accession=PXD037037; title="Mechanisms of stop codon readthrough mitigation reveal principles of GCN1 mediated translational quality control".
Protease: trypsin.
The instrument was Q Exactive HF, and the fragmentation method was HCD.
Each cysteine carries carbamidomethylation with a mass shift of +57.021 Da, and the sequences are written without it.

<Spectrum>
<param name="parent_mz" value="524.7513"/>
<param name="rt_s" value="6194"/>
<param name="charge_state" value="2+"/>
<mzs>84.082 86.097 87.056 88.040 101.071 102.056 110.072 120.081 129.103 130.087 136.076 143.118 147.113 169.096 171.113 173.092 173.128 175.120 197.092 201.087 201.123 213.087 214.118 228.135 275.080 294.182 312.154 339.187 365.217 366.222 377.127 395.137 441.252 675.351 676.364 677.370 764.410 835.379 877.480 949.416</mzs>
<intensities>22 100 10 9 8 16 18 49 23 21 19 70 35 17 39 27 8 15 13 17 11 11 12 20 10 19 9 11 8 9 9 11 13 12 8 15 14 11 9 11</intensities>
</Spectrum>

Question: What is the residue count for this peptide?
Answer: The peptide is 8 residues long.

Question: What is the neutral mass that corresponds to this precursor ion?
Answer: 1047.488 Da [(m/z − 1.00728) × 2].

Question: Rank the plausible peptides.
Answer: VNCSFFFK
Confidence: high
Close rivals: none found

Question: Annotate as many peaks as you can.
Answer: 147.11 -> y1 | 294.18 -> y2 | 441.25 -> y3 | 675.35 -> y5 | 835.38 -> y6 | 949.42 -> y7 | 214.12 -> b2 | 129.10 -> y1-H2O | 130.09 -> y1-NH3 | 197.09 -> b2-NH3 | 377.13 -> int(CSF-H2O) | 395.14 -> int(CSF) | 84.08 -> imm. K-NH3 | 87.06 -> imm. N | 120.08 -> imm. F